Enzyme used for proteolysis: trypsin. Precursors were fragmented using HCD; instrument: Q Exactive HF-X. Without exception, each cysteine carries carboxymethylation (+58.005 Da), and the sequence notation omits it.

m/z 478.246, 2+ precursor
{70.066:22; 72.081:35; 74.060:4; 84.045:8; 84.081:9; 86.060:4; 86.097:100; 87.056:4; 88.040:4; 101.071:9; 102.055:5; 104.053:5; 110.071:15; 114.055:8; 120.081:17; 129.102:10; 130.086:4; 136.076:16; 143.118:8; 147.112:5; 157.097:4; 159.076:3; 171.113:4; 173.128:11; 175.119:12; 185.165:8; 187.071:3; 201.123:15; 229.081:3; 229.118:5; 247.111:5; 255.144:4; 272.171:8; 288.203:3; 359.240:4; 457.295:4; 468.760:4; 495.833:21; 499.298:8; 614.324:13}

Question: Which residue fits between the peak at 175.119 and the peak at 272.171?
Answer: gap=97.052; residue=proline (P); residue mass=97.053

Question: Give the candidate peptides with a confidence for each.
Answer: (ac)-ADIDNLPR
Reliability: 99%
Lower-ranked matches: none in contention

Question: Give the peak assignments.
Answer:
175.119	y1
272.171	y2
499.298	y4
614.324	y5
114.055	b1
229.081	b2
255.144	y2-NH3
86.060	a1
201.123	internal DI-CO
229.118	internal DI
70.066	P immonium
86.097	L/I immonium
87.056	N immonium
88.040	D immonium

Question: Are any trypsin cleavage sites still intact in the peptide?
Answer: The peptide contains none.

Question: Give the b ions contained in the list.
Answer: b1 and b2.

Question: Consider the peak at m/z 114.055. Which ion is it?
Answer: Ion: b1. m/z: 114.055. Corresponds to the first residue (A), charge 1+.